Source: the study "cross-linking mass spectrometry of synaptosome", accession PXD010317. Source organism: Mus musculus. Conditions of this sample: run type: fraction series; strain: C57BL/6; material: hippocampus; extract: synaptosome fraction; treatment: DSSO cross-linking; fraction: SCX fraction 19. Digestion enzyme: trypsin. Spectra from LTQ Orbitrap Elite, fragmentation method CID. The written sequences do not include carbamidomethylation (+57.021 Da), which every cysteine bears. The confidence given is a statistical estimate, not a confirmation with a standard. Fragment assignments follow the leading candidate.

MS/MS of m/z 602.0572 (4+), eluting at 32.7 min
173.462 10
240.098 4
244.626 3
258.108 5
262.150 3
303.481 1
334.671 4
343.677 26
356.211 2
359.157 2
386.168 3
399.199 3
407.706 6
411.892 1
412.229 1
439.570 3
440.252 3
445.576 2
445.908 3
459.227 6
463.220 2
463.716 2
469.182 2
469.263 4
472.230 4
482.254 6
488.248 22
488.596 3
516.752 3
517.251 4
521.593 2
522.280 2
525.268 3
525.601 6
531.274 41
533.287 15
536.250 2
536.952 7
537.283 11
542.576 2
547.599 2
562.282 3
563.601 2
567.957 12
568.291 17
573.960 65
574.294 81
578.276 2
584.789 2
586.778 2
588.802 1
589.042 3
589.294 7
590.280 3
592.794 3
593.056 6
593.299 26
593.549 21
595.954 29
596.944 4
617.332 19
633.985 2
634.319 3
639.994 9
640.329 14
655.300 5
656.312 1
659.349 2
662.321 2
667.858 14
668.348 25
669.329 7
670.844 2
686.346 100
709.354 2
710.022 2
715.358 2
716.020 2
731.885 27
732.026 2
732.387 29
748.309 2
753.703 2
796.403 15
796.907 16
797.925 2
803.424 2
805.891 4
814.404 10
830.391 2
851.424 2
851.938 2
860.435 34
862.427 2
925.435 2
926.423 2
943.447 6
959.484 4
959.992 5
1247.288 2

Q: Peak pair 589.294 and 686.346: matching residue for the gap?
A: The gap amounts to 97.052; the matching residue is proline (P) at residue mass 97.053.

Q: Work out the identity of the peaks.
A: 262.15 = y2 +SR; 488.25 = y4 +PE; 244.63 = y4^2; 589.29 = y5 +T; 686.35 = y6 +P; 343.68 = y6^2; 814.40 = y7 +Q; 407.71 = y7^2; 943.45 = y8 +E; 472.23 = y8^2; 586.78 = y10^2 +TQ; 356.21 = b6^2; 440.25 = b8^2 +PA; 533.29 = b10^2 +GE; 617.33 = b12^2 +PA; 411.89 = b12^3; 667.86 = b13^2 +T; 445.58 = b13^3; 731.89 = b14^2 +Q; 796.40 = b15^2 +E; 531.27 = b15^3; 860.44 = b16^2 +Q; 573.96 = b16^3; 959.48 = b18^2 +PT; 639.99 = b18^3; 715.36 = b20^3 +PE; 334.67 = y6-H2O^2; 925.44 = y8-H2O; 926.42 = y8-NH3; 463.22 = y8-H2O^2; 463.72 = y8-NH3^2; 659.35 = b13-NH3^2; 851.42 = b16-H2O^2; 240.10 = internal QE-H2O; 258.11 = internal QE; 359.16 = internal TQE; 386.17 = internal QEQ; 655.30 = internal PATQEQ; 412.23 = b12^3 iso1; 445.91 = b13^3 iso1; 574.29 = b16^3 iso1; 640.33 = b18^3 iso1; 732.39 = b14^2 iso1; 796.91 = b15^2 iso1; 959.99 = b18^2 iso1

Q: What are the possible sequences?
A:
* KTKPQQPAGEPATQEQPTPESR - 0.99